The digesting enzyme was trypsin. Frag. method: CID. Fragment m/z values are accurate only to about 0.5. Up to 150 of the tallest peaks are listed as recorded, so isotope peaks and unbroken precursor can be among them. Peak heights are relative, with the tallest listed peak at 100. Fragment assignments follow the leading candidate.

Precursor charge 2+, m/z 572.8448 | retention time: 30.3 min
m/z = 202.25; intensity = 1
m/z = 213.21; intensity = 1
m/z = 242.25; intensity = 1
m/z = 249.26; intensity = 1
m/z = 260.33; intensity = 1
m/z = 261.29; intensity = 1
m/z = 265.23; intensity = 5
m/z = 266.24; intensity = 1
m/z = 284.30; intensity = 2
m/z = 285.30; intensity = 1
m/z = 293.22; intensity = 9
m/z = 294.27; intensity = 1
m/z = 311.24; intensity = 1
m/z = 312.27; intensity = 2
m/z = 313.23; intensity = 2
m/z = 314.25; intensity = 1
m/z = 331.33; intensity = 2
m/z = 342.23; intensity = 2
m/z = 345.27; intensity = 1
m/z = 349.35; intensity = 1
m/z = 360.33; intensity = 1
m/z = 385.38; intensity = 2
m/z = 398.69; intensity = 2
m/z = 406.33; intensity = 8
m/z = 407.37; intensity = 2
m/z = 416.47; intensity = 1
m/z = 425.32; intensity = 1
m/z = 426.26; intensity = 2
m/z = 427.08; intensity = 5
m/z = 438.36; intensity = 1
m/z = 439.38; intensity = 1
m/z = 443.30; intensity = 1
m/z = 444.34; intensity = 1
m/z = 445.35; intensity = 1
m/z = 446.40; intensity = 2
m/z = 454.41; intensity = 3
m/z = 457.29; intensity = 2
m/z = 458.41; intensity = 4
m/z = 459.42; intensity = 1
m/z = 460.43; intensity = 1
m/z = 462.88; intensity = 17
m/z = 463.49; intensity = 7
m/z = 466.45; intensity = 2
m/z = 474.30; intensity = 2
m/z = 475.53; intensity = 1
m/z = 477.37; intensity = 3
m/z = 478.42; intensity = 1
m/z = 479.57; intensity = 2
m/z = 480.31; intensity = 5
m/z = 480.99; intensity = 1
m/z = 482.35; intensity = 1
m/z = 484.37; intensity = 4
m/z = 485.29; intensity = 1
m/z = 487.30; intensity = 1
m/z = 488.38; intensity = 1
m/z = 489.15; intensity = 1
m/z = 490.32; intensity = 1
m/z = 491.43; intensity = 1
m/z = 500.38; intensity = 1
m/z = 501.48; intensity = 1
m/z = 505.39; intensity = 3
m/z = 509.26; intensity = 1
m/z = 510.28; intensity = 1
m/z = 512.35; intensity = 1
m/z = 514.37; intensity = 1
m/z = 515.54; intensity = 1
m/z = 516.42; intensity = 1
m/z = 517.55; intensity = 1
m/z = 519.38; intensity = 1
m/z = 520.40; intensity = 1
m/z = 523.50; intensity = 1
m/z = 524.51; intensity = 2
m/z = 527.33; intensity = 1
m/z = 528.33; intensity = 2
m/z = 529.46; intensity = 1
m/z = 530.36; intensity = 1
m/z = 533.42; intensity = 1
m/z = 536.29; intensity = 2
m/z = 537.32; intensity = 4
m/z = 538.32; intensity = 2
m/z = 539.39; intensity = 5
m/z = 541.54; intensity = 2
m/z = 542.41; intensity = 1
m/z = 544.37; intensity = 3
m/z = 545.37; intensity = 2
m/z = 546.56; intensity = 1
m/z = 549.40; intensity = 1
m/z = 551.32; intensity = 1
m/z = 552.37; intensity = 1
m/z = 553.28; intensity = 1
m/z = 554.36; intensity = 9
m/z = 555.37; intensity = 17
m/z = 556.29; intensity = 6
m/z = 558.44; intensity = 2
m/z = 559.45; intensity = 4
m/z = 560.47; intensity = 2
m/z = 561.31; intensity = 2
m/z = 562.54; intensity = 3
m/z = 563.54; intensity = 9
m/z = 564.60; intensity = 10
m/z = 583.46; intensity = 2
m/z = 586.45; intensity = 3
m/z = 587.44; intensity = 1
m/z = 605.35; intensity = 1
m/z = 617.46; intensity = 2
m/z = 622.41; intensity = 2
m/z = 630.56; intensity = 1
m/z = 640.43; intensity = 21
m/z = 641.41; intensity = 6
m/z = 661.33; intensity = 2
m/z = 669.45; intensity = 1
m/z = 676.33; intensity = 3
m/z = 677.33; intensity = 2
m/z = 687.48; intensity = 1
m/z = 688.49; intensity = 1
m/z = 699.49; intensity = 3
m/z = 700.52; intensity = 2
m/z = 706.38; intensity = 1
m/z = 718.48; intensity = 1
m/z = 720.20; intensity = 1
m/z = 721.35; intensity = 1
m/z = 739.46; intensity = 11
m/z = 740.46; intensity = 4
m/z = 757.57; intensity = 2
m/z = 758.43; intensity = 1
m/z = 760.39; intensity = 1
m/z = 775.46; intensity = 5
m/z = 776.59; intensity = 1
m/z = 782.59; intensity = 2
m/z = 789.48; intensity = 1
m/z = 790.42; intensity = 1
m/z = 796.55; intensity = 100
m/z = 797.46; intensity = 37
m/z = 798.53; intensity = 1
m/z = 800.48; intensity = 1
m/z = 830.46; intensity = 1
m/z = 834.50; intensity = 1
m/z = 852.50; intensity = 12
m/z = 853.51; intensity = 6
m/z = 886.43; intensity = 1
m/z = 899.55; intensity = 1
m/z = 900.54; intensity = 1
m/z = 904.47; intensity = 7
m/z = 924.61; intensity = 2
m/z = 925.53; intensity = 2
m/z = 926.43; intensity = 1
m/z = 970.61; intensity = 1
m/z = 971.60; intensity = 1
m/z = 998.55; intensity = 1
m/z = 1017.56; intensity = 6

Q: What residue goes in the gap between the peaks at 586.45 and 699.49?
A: A residue mass of 113.08, that of leucine or isoleucine (L/I), matches the observed gap of 113.04.

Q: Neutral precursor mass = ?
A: Computed: 1143.675 Da. Method: (m/z − 1.00728) × 2.

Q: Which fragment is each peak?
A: 446.40 b4, 458.41 y4, 459.42 y4 13C, 462.88 y8++, 544.37 y9++, 559.45 b5, 560.47 b5 13C, 586.45 y5, 587.44 y5 13C, 699.49 y6, 796.55 y7, 797.46 y7 13C

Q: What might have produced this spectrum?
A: GYKPLQLVAR, 0.99

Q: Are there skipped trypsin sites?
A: Zero missed sites.